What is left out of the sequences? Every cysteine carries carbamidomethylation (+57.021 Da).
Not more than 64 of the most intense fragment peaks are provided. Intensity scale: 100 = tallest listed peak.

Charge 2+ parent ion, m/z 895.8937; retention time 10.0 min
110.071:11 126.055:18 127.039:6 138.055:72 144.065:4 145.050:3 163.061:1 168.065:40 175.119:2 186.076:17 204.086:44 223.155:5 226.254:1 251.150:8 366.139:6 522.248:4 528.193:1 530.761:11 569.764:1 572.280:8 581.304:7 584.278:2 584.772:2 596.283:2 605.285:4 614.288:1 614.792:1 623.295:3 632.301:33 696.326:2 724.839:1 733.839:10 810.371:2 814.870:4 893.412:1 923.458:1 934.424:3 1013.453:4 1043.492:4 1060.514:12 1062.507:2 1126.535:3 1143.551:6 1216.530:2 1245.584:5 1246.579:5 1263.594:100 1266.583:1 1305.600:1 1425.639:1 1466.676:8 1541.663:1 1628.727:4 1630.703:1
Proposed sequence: HLN[Glycan:HexNAc2Hex2]DTFSAR 90%
Calculated mass: 1789.7742 Da; Precursor error: -0.7 ppm; Share of listed intensity explained: 81%; Bond coverage: 5 of 8; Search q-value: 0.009; Precursor neutral mass: 1789.773 Da
Peak annotations:
110.071 11 immonium H
126.055 18 ?
127.039 6 ?
138.055 72 HexNAc fragment
144.065 4 HexNAc fragment
145.050 3 ?
163.061 1 ?
168.065 40 HexNAc-2H2O
175.119 2 y1
186.076 17 HexNAc-H2O
204.086 44 HexNAc
223.155 5 a2
226.254 1 ?
251.150 8 b2
366.139 6 HexHexNAc
522.248 4 ?
528.193 1 Hex2HexNAc
530.761 11 Y0++
569.764 1 ?
572.280 8 ?
581.304 7 y5
584.278 2 ?
584.772 2 ?
596.283 2 ?
605.285 4 ?
614.288 1 ?
614.792 1 ?
623.295 3 ?
632.301 33 Y1++
696.326 2 y6
724.839 1 ?
733.839 10 Y2++
810.371 2 y7
814.870 4 Y3++
893.412 1 ?
923.458 1 y8
934.424 3 ?
1013.453 4 ?
1043.492 4 ?
1060.514 12 Y0
1062.507 2 ?
1126.535 3 ?
1143.551 6 ?
1216.530 2 ?
1245.584 5 ?
1246.579 5 ?
1263.594 100 Y1
1266.583 1 ?
1305.600 1 ?
1425.639 1 ?
1466.676 8 Y2
1541.663 1 ?
1628.727 4 Y3
1630.703 1 ?

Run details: The protein sample was treated with trypsin for digestion. Acquired on Orbitrap Exploris 480.